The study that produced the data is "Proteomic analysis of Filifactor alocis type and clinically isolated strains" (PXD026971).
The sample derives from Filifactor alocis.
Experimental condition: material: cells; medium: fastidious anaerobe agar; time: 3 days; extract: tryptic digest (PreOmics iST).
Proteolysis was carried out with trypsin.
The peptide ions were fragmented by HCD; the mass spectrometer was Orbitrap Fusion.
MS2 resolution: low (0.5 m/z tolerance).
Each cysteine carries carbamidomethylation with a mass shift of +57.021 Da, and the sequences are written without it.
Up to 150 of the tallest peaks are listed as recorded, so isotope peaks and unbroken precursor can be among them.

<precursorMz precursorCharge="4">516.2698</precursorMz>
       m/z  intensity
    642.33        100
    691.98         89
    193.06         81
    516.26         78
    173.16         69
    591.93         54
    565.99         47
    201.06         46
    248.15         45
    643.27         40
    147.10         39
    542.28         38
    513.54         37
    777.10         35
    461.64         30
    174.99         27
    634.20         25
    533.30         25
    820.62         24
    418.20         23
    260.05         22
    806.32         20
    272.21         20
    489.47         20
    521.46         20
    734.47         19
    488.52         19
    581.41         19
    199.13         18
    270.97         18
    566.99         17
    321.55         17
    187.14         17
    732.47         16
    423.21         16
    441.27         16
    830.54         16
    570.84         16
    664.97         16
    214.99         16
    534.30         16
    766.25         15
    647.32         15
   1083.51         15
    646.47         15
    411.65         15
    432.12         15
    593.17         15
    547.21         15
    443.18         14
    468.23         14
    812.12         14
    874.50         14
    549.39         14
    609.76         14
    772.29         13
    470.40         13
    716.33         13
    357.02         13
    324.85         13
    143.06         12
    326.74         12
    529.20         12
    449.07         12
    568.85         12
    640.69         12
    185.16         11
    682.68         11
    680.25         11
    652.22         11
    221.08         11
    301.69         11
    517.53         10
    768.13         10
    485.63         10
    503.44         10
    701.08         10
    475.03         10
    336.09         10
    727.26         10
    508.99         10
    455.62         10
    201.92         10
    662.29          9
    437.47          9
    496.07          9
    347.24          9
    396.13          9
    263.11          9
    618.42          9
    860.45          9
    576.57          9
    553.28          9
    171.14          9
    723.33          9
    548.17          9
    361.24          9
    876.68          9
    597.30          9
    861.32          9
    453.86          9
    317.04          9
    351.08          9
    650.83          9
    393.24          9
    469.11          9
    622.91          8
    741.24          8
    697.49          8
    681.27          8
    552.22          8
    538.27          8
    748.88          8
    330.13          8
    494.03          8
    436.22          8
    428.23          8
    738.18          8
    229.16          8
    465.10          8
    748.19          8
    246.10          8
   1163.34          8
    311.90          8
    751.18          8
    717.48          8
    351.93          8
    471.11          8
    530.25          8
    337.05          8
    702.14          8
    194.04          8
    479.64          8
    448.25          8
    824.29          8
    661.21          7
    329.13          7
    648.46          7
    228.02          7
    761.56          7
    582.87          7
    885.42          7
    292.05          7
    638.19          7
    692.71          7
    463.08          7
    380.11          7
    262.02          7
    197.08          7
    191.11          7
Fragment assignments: 147.10: y1, 193.06: a2, 221.08: b2, 248.15: y2, 336.09: b3, 361.24: y3, 423.21: b4, 542.28: y9 2+, 591.93: y10 2+, 642.33: y11 2+, 662.29: b7-H2O, 680.25: b7, 691.98: y12 2+, 777.10: y14 2+, 820.62: y15 2+, 1083.51: y9
Best match: GYDSSGIVTVSDNRLHLTK [99%]
Chemical formula: C88H144N26O31
Theoretical neutral mass: 2061.0491 Da
Precursor error: +0.5 ppm
Bonds covered: 11 of 18
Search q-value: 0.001
From protein: Glutamine--fructose-6-phosphate aminotransferase [isomerizing] (glmS, D6GSZ2)
Residues: 28-46
Taxon: Filifactor alocis
Neutral mass: 2061.050 Da
Order not fixed by the main ion series: G1-Y2, G6-I7, S11-H16